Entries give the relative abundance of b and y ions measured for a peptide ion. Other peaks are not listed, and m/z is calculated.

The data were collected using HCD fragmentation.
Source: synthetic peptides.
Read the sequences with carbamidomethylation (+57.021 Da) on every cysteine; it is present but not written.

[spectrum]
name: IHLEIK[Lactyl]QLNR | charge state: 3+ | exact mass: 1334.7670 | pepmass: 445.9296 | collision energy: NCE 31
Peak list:
145.085/3 "y(2) 2+"
175.119/246 "y(1)"
201.627/36 "y(3) 2+"
247.142/17 "b(4) 2+"
251.150/463 "b(2)"
265.656/9 "y(4) 2+"
289.162/323 "y(2)"
364.234/274 "b(3)"
365.714/46 "y(5) 2+"
402.246/637 "y(3)"
403.742/33 "b(6) 2+"
422.256/11 "y(6) 2+"
467.771/13 "b(7) 2+"
493.277/557 "b(4)"
524.313/4 "b(8) 2+"
530.305/999 "y(4)"
581.335/3 "b(9) 2+"
606.361/428 "b(5)"
611.849/3 "y(9) 2+"
730.421/82 "y(5)"
806.477/85 "b(6)"
843.505/7 "y(6)"
934.536/32 "b(7)"
972.547/6 "y(7)"
1085.631/2 "y(8)"

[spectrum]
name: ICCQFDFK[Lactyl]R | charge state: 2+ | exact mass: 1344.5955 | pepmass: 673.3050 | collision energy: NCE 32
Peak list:
175.119/999 "y(1)"
375.235/200 "y(2)"
456.732/8 "y(6) 2+"
522.303/627 "y(3)"
536.748/20 "y(7) 2+"
637.330/688 "y(4)"
784.399/896 "y(5)"
912.457/587 "y(6)"
971.375/5 "b(7)"
1072.488/6 "y(7)"

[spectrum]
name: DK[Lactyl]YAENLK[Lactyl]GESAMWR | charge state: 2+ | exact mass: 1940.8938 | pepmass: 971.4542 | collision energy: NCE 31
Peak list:
175.119/999 "y(1)"
316.150/398 "b(2)"
361.198/258 "y(2)"
479.214/386 "b(3)"
550.251/44 "b(4)"
650.308/39 "y(5)"
690.320/89 "b(11) 2+"
779.350/23 "y(6)"
836.372/439 "y(7)"
906.420/31 "b(7)"
1036.488/141 "y(8)"
1149.572/198 "y(9)"
1263.615/395 "y(10)"
1392.658/114 "y(11)"
1463.695/25 "y(12)"
1626.758/197 "y(13)"

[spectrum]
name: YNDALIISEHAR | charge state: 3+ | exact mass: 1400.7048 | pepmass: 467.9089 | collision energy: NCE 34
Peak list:
175.119/786 "y(1)"
246.156/108 "y(2)"
278.114/118 "b(2)"
356.690/73 "y(6) 2+"
383.215/251 "y(3)"
393.140/110 "b(3)"
512.258/100 "y(4)"
599.290/999 "y(5)"
712.374/952 "y(6)"
825.458/551 "y(7)"
938.542/136 "y(8)"

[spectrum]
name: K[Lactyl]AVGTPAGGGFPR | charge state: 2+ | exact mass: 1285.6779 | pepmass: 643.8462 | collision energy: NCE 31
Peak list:
175.119/438 "y(1)"
272.160/965 "b(2)"
371.229/597 "b(3)"
379.701/83 "y(8) 2+"
428.250/92 "b(4)"
430.225/150 "y(9) 2+"
476.262/40 "y(4)"
529.298/146 "b(5)"
590.305/102 "y(6)"
661.342/68 "y(7)"
758.394/999 "y(8)"
859.442/272 "y(9)"
916.464/708 "y(10)"
1015.521/559 "b(11)"
1015.532/559 "y(11)"
1086.569/137 "y(12)"

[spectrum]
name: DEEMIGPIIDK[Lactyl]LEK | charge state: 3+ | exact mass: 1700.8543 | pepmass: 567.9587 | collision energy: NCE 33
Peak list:
147.113/100 "y(1)"
195.123/107 "y(3) 2+"
245.077/393 "b(2)"
276.155/185 "y(2)"
374.119/450 "b(3)"
389.239/173 "y(3)"
409.237/46 "y(6) 2+"
505.160/260 "b(4)"
514.305/163 "y(8) 2+"
542.816/56 "y(9) 2+"
589.356/221 "y(4)"
618.244/55 "b(5)"
675.265/205 "b(6)"
704.383/700 "y(5)"
772.318/29 "b(7)"
817.467/999 "y(6)"
930.551/246 "y(7)"
1027.603/150 "y(8)"
1084.625/169 "y(9)"
1197.709/51 "y(10)"

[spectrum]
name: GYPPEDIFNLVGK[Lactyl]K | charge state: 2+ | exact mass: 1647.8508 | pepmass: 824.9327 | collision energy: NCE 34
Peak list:
147.113/152 "y(1)"
221.092/34 "b(2)"
318.145/26 "b(3)"
347.229/106 "y(2)"
404.250/311 "y(3)"
415.198/40 "b(4)"
503.319/111 "y(4)"
616.403/46 "y(5)"
666.364/252 "y(11) 2+"
714.890/999 "y(12) 2+"
730.446/90 "y(6)"
877.514/180 "y(7)"
990.598/80 "y(8)"
1105.625/127 "y(9)"
1234.668/117 "y(10)"
1331.721/300 "y(11)"
1428.773/48 "y(12)"

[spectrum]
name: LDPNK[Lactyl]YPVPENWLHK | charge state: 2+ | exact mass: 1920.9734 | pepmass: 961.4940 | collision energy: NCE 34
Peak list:
147.113/91 "y(1)"
229.118/39 "b(2)"
284.172/225 "y(2)"
326.171/20 "b(3)"
397.256/85 "y(3)"
440.214/56 "b(4)"
462.240/16 "y(7) 2+"
583.335/81 "y(4)"
613.309/29 "b(10) 2+"
640.330/242 "b(5)"
697.378/94 "y(5)"
803.393/146 "b(6)"
826.421/19 "y(6)"
847.438/30 "y(13) 2+"
888.441/19 "b(14) 2+"
923.473/767 "y(7)"
1022.542/66 "y(8)"
1119.595/999 "y(9)"
1282.658/274 "y(10)"
1482.774/42 "y(11)"

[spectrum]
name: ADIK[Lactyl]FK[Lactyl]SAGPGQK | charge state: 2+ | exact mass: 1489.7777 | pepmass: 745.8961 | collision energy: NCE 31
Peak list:
147.113/791 "y(1)"
187.071/163 "b(2)"
275.171/124 "y(2)"
300.155/587 "b(3)"
429.246/999 "y(4)"
486.267/830 "y(5)"
500.271/249 "b(4)"
503.266/517 "b(8) 2+"
557.304/487 "y(6)"
596.322/191 "y(10) 2+"
644.336/989 "y(7)"
647.340/169 "b(5)"
672.843/55 "b(12) 2+"
844.452/765 "y(8)"
847.456/56 "b(6)"
934.488/200 "b(7)"
991.521/503 "y(9)"
1005.525/156 "b(8)"
1191.637/31 "y(10)"
1344.679/83 "b(12)"

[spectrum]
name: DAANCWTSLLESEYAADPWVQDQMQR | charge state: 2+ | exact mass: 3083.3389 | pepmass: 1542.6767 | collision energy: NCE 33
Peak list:
175.119/74 "y(1)"
303.178/36 "y(2)"
532.182/78 "b(5)"
562.277/179 "y(4)"
677.304/90 "y(5)"
805.362/191 "y(6)"
904.431/105 "y(7)"
1187.563/999 "y(9)"
1302.590/95 "y(10)"
1373.627/100 "y(11)"
1444.664/116 "y(12)"
1607.727/56 "y(13)"